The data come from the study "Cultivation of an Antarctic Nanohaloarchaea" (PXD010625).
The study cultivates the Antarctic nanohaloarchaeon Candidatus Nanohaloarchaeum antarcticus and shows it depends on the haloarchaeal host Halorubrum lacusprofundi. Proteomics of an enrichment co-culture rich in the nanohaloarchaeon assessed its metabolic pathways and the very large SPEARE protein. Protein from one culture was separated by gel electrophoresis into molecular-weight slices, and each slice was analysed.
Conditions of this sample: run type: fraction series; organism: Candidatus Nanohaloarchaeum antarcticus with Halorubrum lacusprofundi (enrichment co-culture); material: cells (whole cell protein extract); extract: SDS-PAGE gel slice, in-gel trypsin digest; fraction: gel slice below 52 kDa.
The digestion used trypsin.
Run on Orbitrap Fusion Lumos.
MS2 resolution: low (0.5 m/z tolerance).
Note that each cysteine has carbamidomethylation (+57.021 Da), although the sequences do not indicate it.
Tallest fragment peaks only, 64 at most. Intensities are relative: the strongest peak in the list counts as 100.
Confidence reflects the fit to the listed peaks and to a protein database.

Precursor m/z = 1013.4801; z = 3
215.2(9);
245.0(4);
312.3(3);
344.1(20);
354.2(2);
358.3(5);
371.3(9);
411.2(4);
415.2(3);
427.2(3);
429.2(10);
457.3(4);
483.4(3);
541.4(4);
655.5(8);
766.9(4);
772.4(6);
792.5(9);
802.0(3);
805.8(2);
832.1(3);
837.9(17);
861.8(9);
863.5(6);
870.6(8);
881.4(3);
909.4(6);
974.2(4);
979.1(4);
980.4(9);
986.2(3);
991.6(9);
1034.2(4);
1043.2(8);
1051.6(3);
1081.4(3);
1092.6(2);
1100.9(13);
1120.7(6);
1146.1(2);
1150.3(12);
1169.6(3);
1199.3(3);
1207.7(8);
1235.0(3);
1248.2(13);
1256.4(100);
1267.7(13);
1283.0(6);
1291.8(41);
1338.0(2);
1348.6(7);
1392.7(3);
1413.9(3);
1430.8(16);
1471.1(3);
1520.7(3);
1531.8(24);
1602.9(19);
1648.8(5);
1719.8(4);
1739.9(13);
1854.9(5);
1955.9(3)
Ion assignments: {"b2": 215.2, "b3": 344.1, "y3-NH3": 354.2, "y3": 371.3, "a4": 429.2, "b4": 457.3, "y5": 541.4, "y6": 655.5, "y7": 792.5, "y14++": 802.0, "y22+++": 837.9, "y8": 863.5, "y15++": 870.6, "y9": 991.6, "y18-H2O++": 1034.2, "y18++": 1043.2, "y19++": 1100.9, "y10": 1120.7, "y20++": 1150.3, "y21++": 1207.7, "y22++": 1256.4, "y11": 1267.7, "y23++": 1291.8, "y12": 1430.8, "y13": 1531.8, "y14": 1602.9, "y15": 1739.9, "y16": 1854.9, "y17": 1955.9}
Likeliest peptide: VDEIAPDVDETDHATYFEQAHNGIPVR (0.99)
PTMs: none
Elemental formula: C132H196N36O47
Mass error: +4.3 ppm
Matched intensity: 73%